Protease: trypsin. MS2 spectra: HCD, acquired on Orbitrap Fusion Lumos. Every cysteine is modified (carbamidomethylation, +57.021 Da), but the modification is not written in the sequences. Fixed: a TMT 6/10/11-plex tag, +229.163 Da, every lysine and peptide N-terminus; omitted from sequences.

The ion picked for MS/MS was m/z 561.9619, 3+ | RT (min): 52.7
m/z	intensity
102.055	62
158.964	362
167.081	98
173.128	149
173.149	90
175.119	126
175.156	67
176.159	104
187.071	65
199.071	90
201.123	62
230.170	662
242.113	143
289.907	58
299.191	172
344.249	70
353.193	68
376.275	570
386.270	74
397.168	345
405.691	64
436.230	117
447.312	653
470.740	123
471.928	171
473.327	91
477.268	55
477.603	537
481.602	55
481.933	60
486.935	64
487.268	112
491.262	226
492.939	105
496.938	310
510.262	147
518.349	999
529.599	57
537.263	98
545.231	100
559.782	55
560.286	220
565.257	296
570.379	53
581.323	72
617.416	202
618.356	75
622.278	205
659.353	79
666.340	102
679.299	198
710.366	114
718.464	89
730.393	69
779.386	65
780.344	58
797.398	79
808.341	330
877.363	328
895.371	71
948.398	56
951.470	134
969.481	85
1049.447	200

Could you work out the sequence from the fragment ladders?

The neutral mass of the precursor (m/z 561.9619, 3+) is 1682.864 Da.

y fragments, read from the C-terminus, starting with one water and one proton (19.018):
y1 376.275: +357.257 = K(+229.16)
y2 447.312: +71.037 = A
y3 518.349: +71.037 = A
y4 617.416: +99.067 = V
y5 718.464: +101.048 = T
Subtract the last y ion from the whole peptide (MH+): 965.41 = a stretch of undetermined residues

b-ion series, N-terminus onward, starting at 1.007 (a proton):
b1 397.168: +396.161 = S(+79.97) with the terminal +229.16
b3 565.257: +168.089 = a mass that would fit A + P
b4 622.278: +57.021 = G
b5 679.299: +57.021 = G
b6 808.341: +129.042 = E
b7 895.371: +87.030 = S

From b 895.371, y 718.464 and the neutral mass: 71.04 = A

These singly charged ions give only part of the sequence: S(+79.97)<168.089>GGESATVAAK.

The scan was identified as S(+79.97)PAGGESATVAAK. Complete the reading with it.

- PA: calculated 168.090, observed 168.089
The peptide's calculated mass is 1682.865 Da.

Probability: 99%
Explained peaks:
376.275,y1
447.312,y2
518.349,y3
617.416,y4
718.464,y5
397.168,b1
565.257,b3
622.278,b4
679.299,b5
808.341,b6
895.371,b7
581.323,b5-H3PO4
710.366,b6-H3PO4
797.398,b7-H3PO4
877.363,b7-H2O
948.398,b8-H2O
969.481,b9-H3PO4
1049.447,b9-H2O
537.263,a3
780.344,a6
173.128,internal TV-CO
187.071,internal GE
201.123,internal TV
102.055,E immonium
230.170,cleaved tag